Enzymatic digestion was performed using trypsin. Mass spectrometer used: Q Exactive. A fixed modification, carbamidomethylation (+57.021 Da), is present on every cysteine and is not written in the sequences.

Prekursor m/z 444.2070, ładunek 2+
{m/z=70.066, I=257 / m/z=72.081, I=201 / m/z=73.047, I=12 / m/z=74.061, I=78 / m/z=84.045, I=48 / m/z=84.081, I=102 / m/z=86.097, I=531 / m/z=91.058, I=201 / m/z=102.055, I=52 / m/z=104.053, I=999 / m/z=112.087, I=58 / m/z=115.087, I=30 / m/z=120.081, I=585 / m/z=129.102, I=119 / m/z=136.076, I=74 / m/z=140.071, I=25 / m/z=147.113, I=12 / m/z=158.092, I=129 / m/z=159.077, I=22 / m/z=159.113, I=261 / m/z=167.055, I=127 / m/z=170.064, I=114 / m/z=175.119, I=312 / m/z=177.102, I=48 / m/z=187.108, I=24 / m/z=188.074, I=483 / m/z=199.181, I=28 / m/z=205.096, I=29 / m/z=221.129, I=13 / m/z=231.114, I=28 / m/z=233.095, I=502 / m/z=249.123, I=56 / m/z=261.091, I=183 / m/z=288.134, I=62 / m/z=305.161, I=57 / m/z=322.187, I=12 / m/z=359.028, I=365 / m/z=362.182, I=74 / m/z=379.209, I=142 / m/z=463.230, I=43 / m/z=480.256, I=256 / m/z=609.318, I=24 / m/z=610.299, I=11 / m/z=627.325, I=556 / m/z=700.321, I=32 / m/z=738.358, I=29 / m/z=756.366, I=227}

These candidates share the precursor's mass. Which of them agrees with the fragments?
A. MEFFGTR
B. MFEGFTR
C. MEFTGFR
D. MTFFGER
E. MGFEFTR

MEFTGFR, candidate C. Matched b and y ions per candidate: 5 for A, 3 for B, 7 for C, 3 for D and 2 for E.

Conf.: secure
Identified fragments: 74.061 -> imm(T) | 84.045 -> imm(E-H2O) | 102.055 -> imm(E) | 104.053 -> imm(M) | 112.087 -> imm(R-NH3) | 120.081 -> imm(F) | 158.092 -> y1-NH3 | 159.077 -> internal TG | 175.119 -> y1 | 177.102 -> internal GF-CO | 205.096 -> internal GF | 221.129 -> internal FT-CO | 231.114 -> internal FT-H2O | 233.095 -> a2 | 249.123 -> internal FT | 261.091 -> b2 | 305.161 -> y2-NH3 | 322.187 -> y2 | 362.182 -> y3-NH3 | 379.209 -> y3 | 463.230 -> y4-NH3 | 480.256 -> y4 | 609.318 -> y5-H2O | 610.299 -> y5-NH3 | 627.325 -> y5 | 738.358 -> y6-H2O | 756.366 -> y6